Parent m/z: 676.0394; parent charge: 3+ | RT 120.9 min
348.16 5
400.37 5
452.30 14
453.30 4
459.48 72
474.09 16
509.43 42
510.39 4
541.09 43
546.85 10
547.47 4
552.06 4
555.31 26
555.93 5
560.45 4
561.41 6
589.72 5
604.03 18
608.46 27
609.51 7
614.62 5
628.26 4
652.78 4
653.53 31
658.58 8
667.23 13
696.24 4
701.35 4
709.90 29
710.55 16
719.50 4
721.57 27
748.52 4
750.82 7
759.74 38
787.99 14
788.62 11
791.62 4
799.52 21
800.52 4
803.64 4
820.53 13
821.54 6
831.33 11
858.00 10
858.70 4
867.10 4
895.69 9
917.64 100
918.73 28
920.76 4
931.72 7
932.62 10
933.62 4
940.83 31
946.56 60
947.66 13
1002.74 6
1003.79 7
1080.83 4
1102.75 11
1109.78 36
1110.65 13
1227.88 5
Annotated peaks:
452.30,y4
509.43,y5 +G
608.46,y6 +V
721.57,y7 +L
820.53,y8 +V
917.64,y9 +P
459.48,y9^2
1080.83,y10 +Y
541.09,y10^2
1227.88,y11 +F
614.62,y11^2
799.52,b7
400.37,b7^2
946.56,b8 +F
474.09,b8^2
1109.78,b9 +Y
555.31,b9^2
604.03,b10^2 +P
653.53,b11^2 +V
709.90,b12^2 +L
759.74,b13^2 +V
787.99,b14^2 +G
867.10,b16^2 +SA
940.83,b17^2 +F
803.64,y8-NH3
719.50,y13-H2O^2
858.00,b16-H2O^2
453.30,y4 13C
510.39,y5 13C
609.51,y6 13C
800.52,b7 13C
821.54,y8 13C
918.73,y9 13C
947.66,b8 13C
1110.65,b9 13C
Proposed peptides:
- [Carbamidomethyl]-KGTLNVEFYPVLVGSAFK 55%
- none of these 45%

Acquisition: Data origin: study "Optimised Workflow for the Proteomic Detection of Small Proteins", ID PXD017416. The sample is from Bacillus subtilis subsp. subtilis str. 168. Sample conditions: strain: 168 trp+; material: cells; extract: trypsin digest; method: LTQ Orbitrap Elite, CID. The peptides result from digestion with trypsin. Fragmentation mode: CID. Low-resolution MS/MS; allow 0.5 m/z on fragment masses.